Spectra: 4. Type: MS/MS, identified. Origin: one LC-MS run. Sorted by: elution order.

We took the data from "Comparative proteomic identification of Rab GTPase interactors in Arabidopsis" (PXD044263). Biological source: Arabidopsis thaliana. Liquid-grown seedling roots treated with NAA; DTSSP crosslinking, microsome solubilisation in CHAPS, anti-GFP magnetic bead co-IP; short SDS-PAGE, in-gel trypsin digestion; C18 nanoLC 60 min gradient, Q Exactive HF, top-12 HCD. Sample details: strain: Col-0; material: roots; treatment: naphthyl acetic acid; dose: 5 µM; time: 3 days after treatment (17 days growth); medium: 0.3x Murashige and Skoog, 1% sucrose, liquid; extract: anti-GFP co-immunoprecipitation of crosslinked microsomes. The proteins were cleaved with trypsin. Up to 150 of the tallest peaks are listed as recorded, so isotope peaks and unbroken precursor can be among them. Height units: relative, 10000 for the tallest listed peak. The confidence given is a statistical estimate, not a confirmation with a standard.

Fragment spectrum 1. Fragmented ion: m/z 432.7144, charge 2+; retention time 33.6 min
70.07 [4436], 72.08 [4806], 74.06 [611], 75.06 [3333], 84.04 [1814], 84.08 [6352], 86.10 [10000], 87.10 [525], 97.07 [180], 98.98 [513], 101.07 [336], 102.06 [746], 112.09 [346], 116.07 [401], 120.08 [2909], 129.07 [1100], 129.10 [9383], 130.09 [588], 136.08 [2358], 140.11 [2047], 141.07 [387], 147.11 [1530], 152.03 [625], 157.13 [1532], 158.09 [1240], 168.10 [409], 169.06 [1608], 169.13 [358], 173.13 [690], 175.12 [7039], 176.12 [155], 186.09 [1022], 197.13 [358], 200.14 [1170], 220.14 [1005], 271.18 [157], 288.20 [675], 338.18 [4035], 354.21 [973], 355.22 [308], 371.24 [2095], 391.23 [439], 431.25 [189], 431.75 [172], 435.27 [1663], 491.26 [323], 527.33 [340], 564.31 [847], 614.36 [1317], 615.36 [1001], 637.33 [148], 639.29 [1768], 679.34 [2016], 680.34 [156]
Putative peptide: GQDEFIR 99%
Mods: none
Calculated monoisotopic mass: 863.4137 Da
Precursor error: +0.6 ppm
Bonds covered: 5 of 6
Matched peaks:
mz,ion
175.12,y1 +R
288.20,y2 +I
435.27,y3 +F
564.31,y4 +E
679.34,y5 +D
186.09,b2 +GQ
271.18,y2-NH3
169.06,b2-NH3
158.09,a2
84.04,immonium E-H2O
86.10,immonium L/I
101.07,immonium Q
102.06,immonium E
112.09,immonium R-NH3
120.08,immonium F
87.10,immonium L/I isotope
176.12,y1 isotope
680.34,y5 isotope

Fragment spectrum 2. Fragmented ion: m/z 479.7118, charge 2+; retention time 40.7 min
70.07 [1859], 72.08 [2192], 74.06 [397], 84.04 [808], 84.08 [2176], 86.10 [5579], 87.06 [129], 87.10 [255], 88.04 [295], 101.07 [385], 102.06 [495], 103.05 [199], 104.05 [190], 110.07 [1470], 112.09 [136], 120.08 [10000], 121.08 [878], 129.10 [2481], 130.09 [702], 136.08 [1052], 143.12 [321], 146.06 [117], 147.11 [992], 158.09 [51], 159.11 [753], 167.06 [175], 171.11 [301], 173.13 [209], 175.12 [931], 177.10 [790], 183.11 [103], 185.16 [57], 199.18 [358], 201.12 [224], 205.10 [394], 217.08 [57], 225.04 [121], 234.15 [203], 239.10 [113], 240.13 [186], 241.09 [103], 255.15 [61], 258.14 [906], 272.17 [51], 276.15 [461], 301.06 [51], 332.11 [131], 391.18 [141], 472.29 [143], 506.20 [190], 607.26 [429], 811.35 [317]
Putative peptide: FGFTDDEK 99%
Mods: none
Calculated monoisotopic mass: 957.4080 Da
Precursor error: +1.1 ppm
Bonds covered: 7 of 7
Matched peaks:
mz,ion
147.11,y1 +K
276.15,y2 +E
391.18,y3 +D
506.20,y4 +D
607.26,y5 +T
811.35,y7 +GF
205.10,b2 +FG
129.10,y1-H2O
130.09,y1-NH3
258.14,y2-H2O
177.10,a2
332.11,internal TDD
74.06,immonium T
84.04,immonium E-H2O
84.08,immonium K-NH3
88.04,immonium D
102.06,immonium E
120.08,immonium F
121.08,immonium F isotope

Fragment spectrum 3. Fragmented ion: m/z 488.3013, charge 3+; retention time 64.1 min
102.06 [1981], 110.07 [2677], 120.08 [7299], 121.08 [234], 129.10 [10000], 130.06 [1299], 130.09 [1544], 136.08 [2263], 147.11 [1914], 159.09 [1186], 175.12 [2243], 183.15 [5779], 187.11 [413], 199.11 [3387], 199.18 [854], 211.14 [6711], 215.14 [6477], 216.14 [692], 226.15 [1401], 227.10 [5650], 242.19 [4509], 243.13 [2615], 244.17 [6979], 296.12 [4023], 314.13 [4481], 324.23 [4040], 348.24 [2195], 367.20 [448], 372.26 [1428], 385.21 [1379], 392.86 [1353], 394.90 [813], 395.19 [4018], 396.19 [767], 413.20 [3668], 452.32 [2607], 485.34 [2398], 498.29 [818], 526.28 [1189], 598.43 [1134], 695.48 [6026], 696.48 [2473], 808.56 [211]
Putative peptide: LEPESVIPILKPK 99%
Mods: none
Calculated monoisotopic mass: 1461.8807 Da
Precursor error: +1.0 ppm
Bonds covered: 8 of 12
Matched peaks:
mz,ion
147.11,y1 +K
244.17,y2 +P
372.26,y3 +K
485.34,y4 +L
598.43,y5 +I
695.48,y6 +P
348.24,y6++
808.56,y7 +I
243.13,b2 +LE
129.10,y1-H2O
130.09,y1-NH3
226.15,y2-H2O
215.14,a2
296.12,internal PES-H2O
314.13,internal PES
324.23,internal IPI
413.20,internal PESV
452.32,internal PILK
526.28,internal PESVI
102.06,immonium E
216.14,a2 isotope
696.48,y6 isotope

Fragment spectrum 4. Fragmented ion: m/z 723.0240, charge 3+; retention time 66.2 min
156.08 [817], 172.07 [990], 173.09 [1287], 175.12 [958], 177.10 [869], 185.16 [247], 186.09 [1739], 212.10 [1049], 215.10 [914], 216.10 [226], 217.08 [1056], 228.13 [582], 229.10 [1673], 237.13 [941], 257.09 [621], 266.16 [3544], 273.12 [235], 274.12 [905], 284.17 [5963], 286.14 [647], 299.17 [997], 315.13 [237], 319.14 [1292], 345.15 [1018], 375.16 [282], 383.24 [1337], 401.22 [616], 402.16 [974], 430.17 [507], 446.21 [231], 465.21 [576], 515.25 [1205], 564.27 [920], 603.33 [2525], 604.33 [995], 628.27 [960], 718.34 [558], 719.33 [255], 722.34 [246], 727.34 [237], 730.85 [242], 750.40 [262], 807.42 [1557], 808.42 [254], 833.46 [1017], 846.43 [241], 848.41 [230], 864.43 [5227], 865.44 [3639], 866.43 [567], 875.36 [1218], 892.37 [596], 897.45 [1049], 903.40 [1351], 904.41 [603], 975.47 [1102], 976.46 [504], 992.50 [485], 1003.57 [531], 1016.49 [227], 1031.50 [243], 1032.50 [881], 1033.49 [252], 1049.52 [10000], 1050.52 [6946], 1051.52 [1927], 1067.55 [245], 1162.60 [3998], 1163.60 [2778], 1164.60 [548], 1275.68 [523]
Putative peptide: ATNGFSEANLLGQGGFGYVHK 99%
Mods: none
Calculated monoisotopic mass: 2166.0494 Da
Precursor error: +0.3 ppm
Bonds covered: 10 of 20
Matched peaks:
mz,ion
284.17,y2 +HK
383.24,y3 +V
603.33,y5 +GY
807.42,y7 +GF
864.43,y8 +G
992.50,y9 +Q
1049.52,y10 +G
1162.60,y11 +L
1275.68,y12 +L
173.09,b2 +AT
892.37,b9
266.16,y2-H2O
975.47,y9-NH3
172.07,internal NG
186.09,internal AN
216.10,internal TN
217.08,internal SE
228.13,internal NL
237.13,internal VH
273.12,internal TNG
299.17,internal ANL
315.13,internal EAN
319.14,internal NGF
402.16,internal SEAN
604.33,y5 isotope
808.42,y7 isotope
865.44,y8 isotope
866.43,y8 2nd isotope
1050.52,y10 isotope
1051.52,y10 2nd isotope
1163.60,y11 isotope
1164.60,y11 2nd isotope